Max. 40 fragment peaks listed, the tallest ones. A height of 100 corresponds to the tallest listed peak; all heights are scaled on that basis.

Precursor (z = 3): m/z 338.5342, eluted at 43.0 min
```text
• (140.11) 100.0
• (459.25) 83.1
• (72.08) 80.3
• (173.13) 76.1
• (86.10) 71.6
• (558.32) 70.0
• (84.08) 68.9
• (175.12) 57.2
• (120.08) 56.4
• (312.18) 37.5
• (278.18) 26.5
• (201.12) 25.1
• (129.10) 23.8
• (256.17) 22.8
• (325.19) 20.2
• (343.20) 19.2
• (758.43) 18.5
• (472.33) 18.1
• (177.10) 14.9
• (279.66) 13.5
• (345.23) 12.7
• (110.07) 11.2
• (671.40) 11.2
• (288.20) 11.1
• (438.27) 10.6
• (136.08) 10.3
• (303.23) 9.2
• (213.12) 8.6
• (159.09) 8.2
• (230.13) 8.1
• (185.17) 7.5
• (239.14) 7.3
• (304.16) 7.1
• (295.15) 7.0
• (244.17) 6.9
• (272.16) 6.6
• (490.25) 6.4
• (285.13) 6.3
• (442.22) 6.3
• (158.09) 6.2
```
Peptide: AK[Propionyl]SIVFHR
Estimated confidence: 0.85
Lower-ranked matches: other, 0.15
PTMs: propionylation on K2 | Formula: C47H76N14O11 | Theoretical neutral mass: 1012.5818 Da | Explained intensity: 69% | Backbone bonds with an ion: 6 of 7 | Protein: GTP-binding nuclear protein Ran (RAN, P62826) | Protein positions: 133-140 | Taxon: Homo sapiens | Precursor neutral mass: 1012.581 Da | Order not shown by the fragments: A1-K2
Peak assignments: y3 = 459.25, immonium V = 72.08, int SI-28 = 173.13, immonium L/I = 86.10, y4 = 558.32, y1 = 175.12, immonium F = 120.08, y2 = 312.18, int SI = 201.12, b2 = 256.17, b3-18 = 325.19, b3 = 343.20, y6 = 758.43, y4^2+ = 279.66, immonium H = 110.07, y5 = 671.40, b4-18 = 438.27, y3^2+ = 230.13, b2-17 = 239.14, y2-17 = 295.15, int K[Propionyl]S-28 = 244.17, int K[Propionyl]S = 272.16, int FH = 285.13, y3-17 = 442.22, y1-17 = 158.09

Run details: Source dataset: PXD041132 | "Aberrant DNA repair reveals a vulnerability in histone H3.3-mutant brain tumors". organism=Homo sapiens. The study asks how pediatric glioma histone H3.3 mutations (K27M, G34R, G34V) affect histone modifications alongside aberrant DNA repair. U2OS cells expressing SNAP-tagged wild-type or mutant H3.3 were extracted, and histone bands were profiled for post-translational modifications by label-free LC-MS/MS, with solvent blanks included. The sample: strain: U2OS; material: cells (histone gel bands from total extract). The proteins had been digested by trypsin. For these measurements the instrument was Q Exactive HF and fragmentation was done by HCD.